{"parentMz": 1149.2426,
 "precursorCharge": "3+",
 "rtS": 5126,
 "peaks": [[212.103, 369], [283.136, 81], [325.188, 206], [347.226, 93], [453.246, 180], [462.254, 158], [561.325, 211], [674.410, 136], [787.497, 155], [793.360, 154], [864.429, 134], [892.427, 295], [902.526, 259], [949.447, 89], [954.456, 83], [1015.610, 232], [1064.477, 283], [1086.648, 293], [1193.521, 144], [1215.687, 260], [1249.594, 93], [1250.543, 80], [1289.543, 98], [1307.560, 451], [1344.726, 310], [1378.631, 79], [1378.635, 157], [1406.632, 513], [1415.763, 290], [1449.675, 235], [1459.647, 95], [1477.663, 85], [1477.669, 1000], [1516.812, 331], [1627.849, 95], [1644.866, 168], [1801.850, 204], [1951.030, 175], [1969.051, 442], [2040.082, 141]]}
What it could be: {"RYGSSAGNVGDEGGVAPNIQTAEEALDLIVDSIK": 0.99}
Calculated mass: 3444.7009 Da
Error: +1.5 ppm
Matched intensity: 95%
Bond coverage: 22 of 33
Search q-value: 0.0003
Ion assignments: 212.10 = int PN, 325.19 = int PNI, 347.23 = y3, 453.25 = int PNIQ, 462.25 = y4, 561.33 = y5, 674.41 = y6, 787.50 = y7, 793.36 = b8, 864.43 = a9, 892.43 = b9, 902.53 = y8, 949.45 = b10, 1015.61 = y9, 1064.48 = b11, 1086.65 = y10, 1193.52 = b12, 1215.69 = y11, 1250.54 = b13, 1289.54 = b14-H2O, 1307.56 = b14, 1344.73 = y12, 1378.64 = a15, 1406.63 = b15, 1415.76 = y13, 1449.68 = a16, 1459.65 = b16-H2O, 1477.67 = b16, 1516.81 = y14, 1627.85 = y15-NH3, 1644.87 = y15, 1801.85 = b19, 1951.03 = y18-H2O, 1969.05 = y18, 2040.08 = y19

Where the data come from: The digest was prepared with trypsin.